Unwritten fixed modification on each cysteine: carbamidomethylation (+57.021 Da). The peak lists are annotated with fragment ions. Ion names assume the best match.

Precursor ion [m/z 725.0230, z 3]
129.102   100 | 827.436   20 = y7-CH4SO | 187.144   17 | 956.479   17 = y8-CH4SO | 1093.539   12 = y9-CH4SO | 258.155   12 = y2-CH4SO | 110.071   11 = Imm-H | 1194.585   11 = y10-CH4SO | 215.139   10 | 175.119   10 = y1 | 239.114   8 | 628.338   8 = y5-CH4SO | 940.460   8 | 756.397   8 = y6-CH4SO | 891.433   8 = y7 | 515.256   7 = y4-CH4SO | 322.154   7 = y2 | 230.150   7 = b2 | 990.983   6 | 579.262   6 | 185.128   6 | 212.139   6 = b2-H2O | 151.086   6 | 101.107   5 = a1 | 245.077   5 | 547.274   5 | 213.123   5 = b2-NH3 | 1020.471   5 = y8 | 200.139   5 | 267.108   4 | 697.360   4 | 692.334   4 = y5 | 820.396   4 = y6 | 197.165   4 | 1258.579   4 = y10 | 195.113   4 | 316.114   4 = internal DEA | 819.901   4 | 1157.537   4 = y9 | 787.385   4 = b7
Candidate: KTLEDEAKTHEAQIQEM[+15.9949]R (confidence 99%)
Chemical formula: C89H149N27O34S
Calculated mass: 2172.0481 Da
Precursor error: -0.4 ppm
Protein match: Myosin-9 (Myh9, Q8VDD5)
Species: Mus musculus
Neutral mass: 2172.047 Da
Order taken from the database: K1-T2, L3-A7, I14-E16

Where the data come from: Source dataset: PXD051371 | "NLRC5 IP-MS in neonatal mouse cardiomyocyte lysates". The sample is from Mus musculus. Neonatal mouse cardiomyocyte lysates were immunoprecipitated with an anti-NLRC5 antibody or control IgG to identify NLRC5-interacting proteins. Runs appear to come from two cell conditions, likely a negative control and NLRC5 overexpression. Digestion enzyme: trypsin. Acquired on Q Exactive HF with HCD.